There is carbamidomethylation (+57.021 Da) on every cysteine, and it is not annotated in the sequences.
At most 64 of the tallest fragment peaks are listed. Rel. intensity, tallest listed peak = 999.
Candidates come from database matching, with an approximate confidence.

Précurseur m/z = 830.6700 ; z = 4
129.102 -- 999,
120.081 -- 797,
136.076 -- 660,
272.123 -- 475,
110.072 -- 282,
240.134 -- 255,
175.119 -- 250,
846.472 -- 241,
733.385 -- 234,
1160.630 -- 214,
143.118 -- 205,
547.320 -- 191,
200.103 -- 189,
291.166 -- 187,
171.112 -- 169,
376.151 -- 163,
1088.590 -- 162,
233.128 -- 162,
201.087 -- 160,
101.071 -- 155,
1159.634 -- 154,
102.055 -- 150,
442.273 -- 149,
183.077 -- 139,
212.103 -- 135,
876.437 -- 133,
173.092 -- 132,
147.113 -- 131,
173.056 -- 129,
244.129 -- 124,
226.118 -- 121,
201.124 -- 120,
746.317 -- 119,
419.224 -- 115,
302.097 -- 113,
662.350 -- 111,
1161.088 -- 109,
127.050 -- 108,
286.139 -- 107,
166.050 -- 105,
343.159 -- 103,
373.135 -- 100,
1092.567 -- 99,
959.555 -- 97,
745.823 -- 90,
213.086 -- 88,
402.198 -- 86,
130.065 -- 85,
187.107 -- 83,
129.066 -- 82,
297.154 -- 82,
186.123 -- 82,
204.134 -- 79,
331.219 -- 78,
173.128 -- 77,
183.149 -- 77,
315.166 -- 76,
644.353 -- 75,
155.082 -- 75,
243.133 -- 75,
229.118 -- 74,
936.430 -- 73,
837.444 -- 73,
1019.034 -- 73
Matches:
#1 GDVAEGDLIEHFSQFGTVEKAEIIADKQSGK at M+1 (0.75)
#2 GDVAEGDLIEHFSQ[+0.9840]FGTVEKAEIIADKQSGK (0.15)
Deamidation and a 13C precursor both add about 1 Da.
Protein's organism: Homo sapiens | Neutral mass: 3318.651 Da (M+1 peak)
Identified fragments for the first candidate:
- 147.11: y1
- 204.13: y2
- 291.17: y3
- 419.22: y4
- 547.32: y5
- 662.35: y6
- 733.39: y7
- 846.47: y8
- 959.56: y9
- 1088.59: y10
- 1159.63: y11
- 837.44: y16²⁺
- 173.06: b2
- 272.12: b3
- 343.16: b4
- 129.10: y1-H2O
- 186.12: y2-H2O
- 187.11: y2-NH3
- 402.20: y4-NH3
- 244.13: a3
- 315.17: a4
- 286.14: int. DVA
- 302.10: int. EGD
- 373.14: int. AEGD
- 101.07: imm. Q
- 102.06: imm. E
- 110.07: imm. H
- 120.08: imm. F
- 1160.63: y11 M+1

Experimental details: The sample material stems from Homo sapiens. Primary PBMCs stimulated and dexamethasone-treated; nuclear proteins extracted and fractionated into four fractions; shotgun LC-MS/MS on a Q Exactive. Sample details: material: peripheral blood mononuclear cells; treatment: inflammatory stimulation plus dexamethasone; extract: nuclear proteins; method: Q Exactive LC-MS/MS. Peptides were generated by digestion with trypsin. Fragment ions were generated by HCD.